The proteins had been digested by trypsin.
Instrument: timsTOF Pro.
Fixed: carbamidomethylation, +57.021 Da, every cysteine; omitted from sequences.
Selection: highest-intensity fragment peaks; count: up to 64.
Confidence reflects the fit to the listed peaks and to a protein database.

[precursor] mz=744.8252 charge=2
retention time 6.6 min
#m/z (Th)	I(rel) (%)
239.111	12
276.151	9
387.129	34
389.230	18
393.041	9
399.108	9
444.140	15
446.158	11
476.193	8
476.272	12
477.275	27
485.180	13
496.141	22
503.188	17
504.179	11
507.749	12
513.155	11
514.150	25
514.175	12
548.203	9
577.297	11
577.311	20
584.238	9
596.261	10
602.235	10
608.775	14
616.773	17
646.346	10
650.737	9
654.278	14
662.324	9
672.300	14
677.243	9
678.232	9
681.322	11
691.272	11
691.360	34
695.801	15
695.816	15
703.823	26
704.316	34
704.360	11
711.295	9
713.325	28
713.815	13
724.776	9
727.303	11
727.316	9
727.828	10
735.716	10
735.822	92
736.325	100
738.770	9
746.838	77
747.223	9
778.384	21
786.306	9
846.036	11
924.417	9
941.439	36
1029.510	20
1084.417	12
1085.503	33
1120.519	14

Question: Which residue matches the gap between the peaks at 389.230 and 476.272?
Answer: The separation is 87.042, consistent with serine (S) at residue mass 87.032.

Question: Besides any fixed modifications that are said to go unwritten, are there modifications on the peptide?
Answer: Yes, the peptide has oxidation on M3.

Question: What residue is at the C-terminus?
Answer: Lysine, i.e. K.

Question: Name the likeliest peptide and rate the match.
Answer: QQM(+15.99)GSYSNTSIEK (99%)

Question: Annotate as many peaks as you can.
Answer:
precursor-NH3 2+ 736.325
precursor-H2O 2+ 735.822
y8 941.439
y6 691.360
b3-NH3 387.129
y10 1085.503
y7 778.384
y5 577.311
y3 389.230
y11 2+ 616.773
b4-NH3 444.140
y12-NH3 2+ 672.300
b2-H2O 239.111
y4 476.272
y2 276.151
b5 548.203
y8-NH3 924.417

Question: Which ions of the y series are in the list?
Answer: y2, y3, y4, y5, y6, y7, y8, y10 and y11.